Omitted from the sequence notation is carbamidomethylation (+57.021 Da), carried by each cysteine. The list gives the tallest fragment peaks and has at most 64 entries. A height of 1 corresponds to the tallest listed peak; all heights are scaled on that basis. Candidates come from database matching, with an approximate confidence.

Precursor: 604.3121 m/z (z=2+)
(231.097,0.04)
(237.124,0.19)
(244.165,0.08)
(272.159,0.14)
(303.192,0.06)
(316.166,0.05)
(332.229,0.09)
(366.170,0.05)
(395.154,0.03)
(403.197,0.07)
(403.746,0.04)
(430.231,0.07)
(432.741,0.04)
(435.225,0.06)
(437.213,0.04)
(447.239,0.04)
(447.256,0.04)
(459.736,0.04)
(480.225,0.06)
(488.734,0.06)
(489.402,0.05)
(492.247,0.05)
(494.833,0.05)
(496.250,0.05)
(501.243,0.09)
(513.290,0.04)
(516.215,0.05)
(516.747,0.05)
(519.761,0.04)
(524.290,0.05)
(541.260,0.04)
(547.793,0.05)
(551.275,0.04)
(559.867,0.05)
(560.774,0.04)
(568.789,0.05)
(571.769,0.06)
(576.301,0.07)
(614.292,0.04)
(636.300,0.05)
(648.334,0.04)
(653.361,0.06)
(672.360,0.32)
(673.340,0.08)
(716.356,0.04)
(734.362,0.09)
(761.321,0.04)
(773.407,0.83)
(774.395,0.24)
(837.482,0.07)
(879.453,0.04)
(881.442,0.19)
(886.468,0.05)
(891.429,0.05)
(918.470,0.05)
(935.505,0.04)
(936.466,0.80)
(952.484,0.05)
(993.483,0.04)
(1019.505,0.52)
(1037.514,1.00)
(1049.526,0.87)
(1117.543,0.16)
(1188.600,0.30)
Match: AVTYTLEEGPK
Estimated confidence: 0.99
Lower-ranked matches: none
Chemical formula: C54H86N12O19 | Calculated monoisotopic mass: 1206.6132 Da | Error: -3.0 ppm | Species: Caulobacter vibrioides | Observed mass: 1206.610 Da | Peptide ends: one end was not made by the enzyme | Order not fixed by the main ion series: L6-E7, E8-G9, P10-K11
Annotated peaks:
244.165	y2
272.159	b3
430.231	y4
435.225	b4
459.736	y8-H2O++
541.260	y5-H2O
568.789	y10++
672.360	y6
773.407	y7
918.470	y8-H2O
936.466	y8
1019.505	y9-H2O
1037.514	y9

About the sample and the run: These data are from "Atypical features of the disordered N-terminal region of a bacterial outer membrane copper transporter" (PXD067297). The sample was taken from Caulobacter vibrioides NA1000. Sample conditions: strain: NA1000; medium: PYE. Protease used: trypsin. Measured on timsTOF Pro.